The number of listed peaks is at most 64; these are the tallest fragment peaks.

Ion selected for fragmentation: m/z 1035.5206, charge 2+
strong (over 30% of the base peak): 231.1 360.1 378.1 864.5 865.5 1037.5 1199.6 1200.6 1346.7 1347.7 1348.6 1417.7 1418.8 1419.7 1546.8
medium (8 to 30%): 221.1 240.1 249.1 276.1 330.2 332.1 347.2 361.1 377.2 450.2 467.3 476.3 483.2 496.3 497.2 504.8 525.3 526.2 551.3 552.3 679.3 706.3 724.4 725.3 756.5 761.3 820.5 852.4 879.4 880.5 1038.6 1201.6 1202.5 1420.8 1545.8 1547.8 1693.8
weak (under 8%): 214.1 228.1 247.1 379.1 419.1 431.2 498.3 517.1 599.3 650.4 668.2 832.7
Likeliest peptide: FTEFKAFYGDTLVTGFAR
Certainty: secure
Species: Homo sapiens
Residues the ladder does not order: F1-T2, Y8-D10, T11-L12, G15-R18
Fragment annotation:
- y4, 450.2
- y5, 551.3
- y6, 650.4
- y8, 864.5
- y11, 1199.6
- y12, 1346.7
- y13, 1417.7
- y14, 1545.8
- b2, 249.1
- b3, 378.1
- b4, 525.3
- b6, 724.4
- y2-H2O, 228.1
- b2-H2O, 231.1
- b3-H2O, 360.1
- b6-H2O, 706.3
- a2, 221.1
- a4, 497.2
- b3-H2O 13C, 361.1
- b3 13C, 379.1

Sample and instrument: The origin of the sample is Homo sapiens. Recorded for this sample: strain: HEK293A; material: cells; genotype: co-transfected NTD-RRP1B and CTD-PP1g split TurboID; treatment: biotin labeling; time: 4 h biotin labeling; extract: streptavidin affinity purification, on-bead digestion. The sample was digested using trypsin. Instrument = LTQ Orbitrap; fragmentation = HCD. Fragment m/z values are accurate only to about 0.5.